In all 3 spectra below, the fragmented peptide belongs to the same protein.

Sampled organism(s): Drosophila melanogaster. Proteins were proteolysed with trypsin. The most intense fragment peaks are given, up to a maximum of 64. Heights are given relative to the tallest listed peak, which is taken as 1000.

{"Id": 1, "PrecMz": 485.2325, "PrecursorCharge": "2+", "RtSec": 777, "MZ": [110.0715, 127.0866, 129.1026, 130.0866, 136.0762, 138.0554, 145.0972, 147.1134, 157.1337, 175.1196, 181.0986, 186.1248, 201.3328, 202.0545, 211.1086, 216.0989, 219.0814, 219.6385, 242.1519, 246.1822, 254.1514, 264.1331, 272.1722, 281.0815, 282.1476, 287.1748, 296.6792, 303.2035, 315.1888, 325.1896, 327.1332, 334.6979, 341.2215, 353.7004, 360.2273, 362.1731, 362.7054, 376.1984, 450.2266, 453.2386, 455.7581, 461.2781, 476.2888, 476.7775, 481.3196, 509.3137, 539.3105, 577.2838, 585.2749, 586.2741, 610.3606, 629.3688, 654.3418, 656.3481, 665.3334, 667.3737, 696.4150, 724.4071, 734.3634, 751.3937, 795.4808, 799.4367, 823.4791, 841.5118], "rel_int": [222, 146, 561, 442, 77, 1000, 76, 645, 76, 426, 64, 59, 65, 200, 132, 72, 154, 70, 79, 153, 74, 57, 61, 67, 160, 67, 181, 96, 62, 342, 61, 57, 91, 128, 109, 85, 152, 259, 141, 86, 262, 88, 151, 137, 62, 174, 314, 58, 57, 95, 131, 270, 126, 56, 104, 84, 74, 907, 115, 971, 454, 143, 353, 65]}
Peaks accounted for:
| m/z | ion |
|---|---|
| 110.0715 | imm. H |
| 175.1196 | y(1) |
| 219.0814 | b(2) |
| 327.1332 | int(PDN) |
| 376.1984 | y(6)++ |
| 453.2386 | precursor-CH4SO++ |
| 539.3105 | y(4) |
| 654.3418 | y(5) |
| 734.3634 | y(6)-NH3 |
| 751.3937 | y(6) |
Peptide: AM(ox)PDNLHR
Certainty: probable, 95%
Runners-up: none found

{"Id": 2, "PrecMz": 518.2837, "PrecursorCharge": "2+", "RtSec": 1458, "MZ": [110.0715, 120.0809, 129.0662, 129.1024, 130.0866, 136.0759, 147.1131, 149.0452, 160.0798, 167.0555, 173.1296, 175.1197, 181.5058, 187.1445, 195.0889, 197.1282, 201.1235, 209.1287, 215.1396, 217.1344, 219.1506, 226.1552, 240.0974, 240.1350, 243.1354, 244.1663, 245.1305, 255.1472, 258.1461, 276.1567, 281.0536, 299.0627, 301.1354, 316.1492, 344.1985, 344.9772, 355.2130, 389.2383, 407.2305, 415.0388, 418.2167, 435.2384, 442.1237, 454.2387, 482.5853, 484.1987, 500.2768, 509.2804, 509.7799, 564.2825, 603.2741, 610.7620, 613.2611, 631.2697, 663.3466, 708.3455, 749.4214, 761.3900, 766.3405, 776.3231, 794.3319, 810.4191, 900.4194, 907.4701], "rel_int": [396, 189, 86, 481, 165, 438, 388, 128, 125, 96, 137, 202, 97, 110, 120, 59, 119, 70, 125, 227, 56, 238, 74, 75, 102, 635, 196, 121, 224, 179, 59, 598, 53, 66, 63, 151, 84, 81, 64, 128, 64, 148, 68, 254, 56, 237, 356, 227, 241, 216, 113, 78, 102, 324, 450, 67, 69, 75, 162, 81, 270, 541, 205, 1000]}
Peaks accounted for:
| m/z | ion |
|---|---|
| 120.0809 | imm. F |
| 136.0759 | imm. Y |
| 175.1197 | y(1) |
| 209.1287 | b(2)-NH3 |
| 226.1552 | b(2) |
| 255.1472 | y(2)-NH3 |
| 344.1985 | int(PFV) |
| 355.2130 | b(3)-H2O |
| 418.2167 | y(3)-NH3 |
| 435.2384 | y(3) |
| 454.2387 | y(7)++ |
| 509.2804 | precursor-H2O++ |
| 509.7799 | precursor-NH3++ |
| 564.2825 | y(4) |
| 663.3466 | y(5) |
| 810.4191 | y(6) |
| 907.4701 | y(7) |
Peptide: KPFVEYPR
Certainty: confident, 99%
Runners-up: none found

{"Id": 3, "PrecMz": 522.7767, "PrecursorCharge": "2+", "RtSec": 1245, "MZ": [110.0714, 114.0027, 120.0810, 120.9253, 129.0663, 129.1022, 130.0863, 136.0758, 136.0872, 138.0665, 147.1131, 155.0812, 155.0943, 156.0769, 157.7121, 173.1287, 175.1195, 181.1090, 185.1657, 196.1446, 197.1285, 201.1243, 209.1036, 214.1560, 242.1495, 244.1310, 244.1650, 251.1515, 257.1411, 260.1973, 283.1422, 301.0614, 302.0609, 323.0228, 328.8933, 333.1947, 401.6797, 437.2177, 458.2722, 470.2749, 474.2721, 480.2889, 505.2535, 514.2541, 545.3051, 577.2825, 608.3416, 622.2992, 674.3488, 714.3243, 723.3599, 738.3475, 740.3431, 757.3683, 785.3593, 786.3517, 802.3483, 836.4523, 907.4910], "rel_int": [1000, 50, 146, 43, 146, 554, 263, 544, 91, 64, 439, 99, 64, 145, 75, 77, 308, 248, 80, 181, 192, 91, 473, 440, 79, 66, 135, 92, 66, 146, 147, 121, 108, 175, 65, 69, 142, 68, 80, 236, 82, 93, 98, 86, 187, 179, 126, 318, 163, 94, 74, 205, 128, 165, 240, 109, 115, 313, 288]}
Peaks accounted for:
| m/z | ion |
|---|---|
| 110.0714 | imm. H |
| 129.1022 | y(1)-H2O |
| 130.0863 | y(1)-NH3 |
| 136.0758 | imm. Y |
| 147.1131 | y(1) |
| 181.1090 | a(2) |
| 209.1036 | b(2) |
| 260.1973 | y(2) |
| 283.1422 | b(5)++ |
| 437.2177 | b(4) |
| 608.3416 | y(5) |
| 622.2992 | b(6) |
| 757.3683 | a(7) |
| 785.3593 | b(7) |
| 836.4523 | y(7) |
| 907.4910 | y(8) |
Peptide: HAIDQGYIK
Certainty: confident, 99%
Runners-up: none found

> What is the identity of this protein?
LD10016p (Dmel\CG2004, Q9W3C3).

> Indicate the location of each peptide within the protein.
AMPDNLHR (78-85), KPFVEYPR (122-129), HAIDQGYIK (417-425).

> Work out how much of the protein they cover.
Residues covered: 25; residues in the protein: 425; coverage: 6%.